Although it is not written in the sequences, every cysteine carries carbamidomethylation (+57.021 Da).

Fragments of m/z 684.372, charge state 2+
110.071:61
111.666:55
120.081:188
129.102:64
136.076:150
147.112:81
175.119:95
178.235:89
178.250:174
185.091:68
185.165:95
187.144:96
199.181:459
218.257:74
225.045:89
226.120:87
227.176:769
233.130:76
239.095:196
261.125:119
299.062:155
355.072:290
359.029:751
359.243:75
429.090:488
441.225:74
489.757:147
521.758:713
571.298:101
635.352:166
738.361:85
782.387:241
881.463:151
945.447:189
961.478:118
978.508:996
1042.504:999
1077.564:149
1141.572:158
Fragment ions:
120.081 → imm(F)
136.076 → imm(Y)
175.119 → y1
199.181 → a2
227.176 → b2
233.130 → PY-CO internal
261.125 → PY internal
359.243 → y3
489.757 → y8-CH4SO++
521.758 → y8++
635.352 → y5
782.387 → y6
945.447 → y7
978.508 → y8-CH4SO
1042.504 → y8
1141.572 → y9
Sequences that fit:
#1 LLVPYM(+15.99)FEALR - 0.99
Explained intensity: 61%
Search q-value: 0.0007
Precursor neutral mass: 1366.729 Da

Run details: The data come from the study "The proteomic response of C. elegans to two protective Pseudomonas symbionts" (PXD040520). The sample originates from Caenorhabditis elegans. Sample conditions: material: whole body; genotype: wild type; treatment: Escherichia coli OP50 (control); time: 12 h post L4 (young adult); medium: peptone-free medium plates. Cleaved with trypsin. For these measurements the instrument was Orbitrap Fusion Lumos and fragmentation was done by HCD.